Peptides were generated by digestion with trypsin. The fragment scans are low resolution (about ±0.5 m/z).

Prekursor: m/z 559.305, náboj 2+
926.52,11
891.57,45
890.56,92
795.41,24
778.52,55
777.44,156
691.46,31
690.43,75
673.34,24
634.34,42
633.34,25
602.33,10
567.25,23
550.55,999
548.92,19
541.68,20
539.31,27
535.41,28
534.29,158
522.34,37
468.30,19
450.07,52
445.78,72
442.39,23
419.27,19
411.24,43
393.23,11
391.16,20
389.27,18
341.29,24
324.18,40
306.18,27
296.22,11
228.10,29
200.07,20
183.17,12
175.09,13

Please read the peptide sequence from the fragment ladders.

The precursor has m/z 559.305 and charge 2+, which gives a neutral mass of 1116.595 Da.

y ions in order from the C-terminus, measured from water plus a proton (19.018):
y2 306.18: +287.16 = maybe M + R, or T + W; order not shown
y3 419.27: +113.09 = L/I
y4 534.29: +115.02 = D
y5 633.34: +99.05 = V
y6 690.43: +57.09 = G
y7 777.44: +87.01 = S
y8 890.56: +113.12 = L/I
Final y -> MH+: 227.04 = maybe A + R, or K/Q + V, or L/I + N; order not shown

b series, reading in from the N-terminus, initial value a proton (1.007):
b2 228.10: +227.09 = maybe A + R, or K/Q + V, or L/I + N; order not shown
b3 341.29: +113.19 = L/I

Sequence with mass gaps: {227.09}LSGVDL{287.16}. I and L are not distinguished.

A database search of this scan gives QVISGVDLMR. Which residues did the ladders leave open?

QV weighs 227.127, for the gap of 227.09.
MR weighs 287.142, for the gap of 287.16.
Peptide mass: 1116.596 Da (calculated).

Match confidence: 0.99
Marked peaks: precursor-H2O^2+ (550.55), y4 (534.29), y7 (777.44), y8 (890.56), y6 (690.43), y8^2+ (445.78), y7 isotope (778.52), y8 isotope (891.57), b4-NH3 (411.24), b3-NH3 (324.18), y6 isotope (691.46), b2 (228.10), y4 isotope (535.41), y2 (306.18), y5 (633.34), b8-NH3 (795.41), y6-NH3 (673.34), b3 (341.29), b6-NH3 (567.25), b5-NH3 (468.30), y3 (419.27), b9-NH3 (926.52)